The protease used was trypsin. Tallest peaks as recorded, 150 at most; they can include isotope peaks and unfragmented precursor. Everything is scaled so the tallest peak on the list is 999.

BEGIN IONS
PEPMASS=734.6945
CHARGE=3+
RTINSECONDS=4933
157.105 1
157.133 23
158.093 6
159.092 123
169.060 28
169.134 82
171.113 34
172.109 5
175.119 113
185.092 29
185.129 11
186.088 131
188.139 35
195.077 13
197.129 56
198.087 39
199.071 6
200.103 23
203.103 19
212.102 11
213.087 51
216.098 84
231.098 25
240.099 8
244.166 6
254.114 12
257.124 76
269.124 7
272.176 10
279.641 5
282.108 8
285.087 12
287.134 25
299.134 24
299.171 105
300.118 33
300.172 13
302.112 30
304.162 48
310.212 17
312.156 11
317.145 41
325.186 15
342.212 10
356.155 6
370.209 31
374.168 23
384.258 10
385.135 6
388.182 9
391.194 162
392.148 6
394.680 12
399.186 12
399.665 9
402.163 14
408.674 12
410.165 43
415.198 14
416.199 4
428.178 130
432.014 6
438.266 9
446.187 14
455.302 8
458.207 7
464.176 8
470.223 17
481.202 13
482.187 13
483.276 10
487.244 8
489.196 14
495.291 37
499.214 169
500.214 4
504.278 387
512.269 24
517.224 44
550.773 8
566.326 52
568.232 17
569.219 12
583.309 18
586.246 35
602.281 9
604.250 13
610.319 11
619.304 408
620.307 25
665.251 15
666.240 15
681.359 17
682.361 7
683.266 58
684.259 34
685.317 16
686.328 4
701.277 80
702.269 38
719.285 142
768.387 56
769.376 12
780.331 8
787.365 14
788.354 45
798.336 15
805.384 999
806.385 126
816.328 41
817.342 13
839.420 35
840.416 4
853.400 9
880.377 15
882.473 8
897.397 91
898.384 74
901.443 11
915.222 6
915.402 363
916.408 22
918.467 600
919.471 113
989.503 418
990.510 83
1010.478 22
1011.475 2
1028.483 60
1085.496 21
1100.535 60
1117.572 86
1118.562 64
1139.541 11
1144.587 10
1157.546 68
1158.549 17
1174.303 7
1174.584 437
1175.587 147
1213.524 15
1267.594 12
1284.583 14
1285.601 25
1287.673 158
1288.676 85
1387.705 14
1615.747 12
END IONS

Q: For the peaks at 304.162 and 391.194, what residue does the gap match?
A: gap=87.032; residue=serine (S); residue mass=87.032

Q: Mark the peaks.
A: y1 = 175.119; y2 = 304.162; y3 = 391.194; y4 = 504.278; y5 = 619.304; y6 = 805.384; y7 = 918.467; y8 = 989.503; y9 = 1117.572; y10 = 1174.584; y11 = 1287.673; b2 = 231.098; b4 = 446.187; b5 = 517.224; b6 = 604.250; b7 = 719.285; b8 = 816.328; b9 = 915.402; b10 = 1028.483; y1-NH3 = 158.093; y2-NH3 = 287.134; y3-NH3 = 374.168; y5-NH3 = 602.281; y6-H2O = 787.365; y6-NH3 = 788.354; y6-NH3++ = 394.680; y7-NH3 = 901.443; y9-NH3 = 1100.535; y9-NH3++ = 550.773; y10-NH3 = 1157.546; b2-H2O = 213.087; b3-H2O = 300.118; b4-H2O = 428.178; b5-H2O = 499.214; b6-H2O = 586.246; b7-H2O = 701.277; b9-H2O = 897.397; b9-NH3 = 898.384; b10-H2O = 1010.478; a2 = 203.103; internal-AL-CO = 157.133; internal-PV-CO = 169.134; internal-LG = 171.113; internal-QA-CO = 172.109; internal-AL = 185.129; internal-PV = 197.129; internal-SQ-H2O = 198.087; internal-QA = 200.103; internal-SQ = 216.098; internal-GQA = 257.124; internal-LW-CO = 272.176; internal-TSQ-H2O = 299.134; internal-LW = 300.172; internal-WD = 302.112; internal-PVL = 310.212; internal-DPV = 312.156; internal-TSQ = 317.145; internal-TSQA = 388.182; internal-SDPV = 399.186; internal-QASD = 402.163; internal-LWD = 415.198; internal-PVLGQ = 495.291; internal-PVLGQA = 566.326; immonium W = 159.092; internal-LWD M+1 = 416.199; b5-H2O M+1 = 500.214; y5 M+1 = 620.307; y6 M+1 = 806.385; b9 M+1 = 916.408; y7 M+1 = 919.471; y8 M+1 = 990.510; b10-H2O M+1 = 1011.475; y10-NH3 M+1 = 1158.549; y10 M+1 = 1175.587; y11 M+1 = 1288.676

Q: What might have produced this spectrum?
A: ETSQASDPVLGQALWDLSER
Conf.: near certain
Other possibilities: none
Likely also present: AGGLASTDVTPEGFLYDVGGHVIFSHYK [z=4] - b3 = 186.088; b4 = 299.171; b5 = 370.209; y10 = 1144.587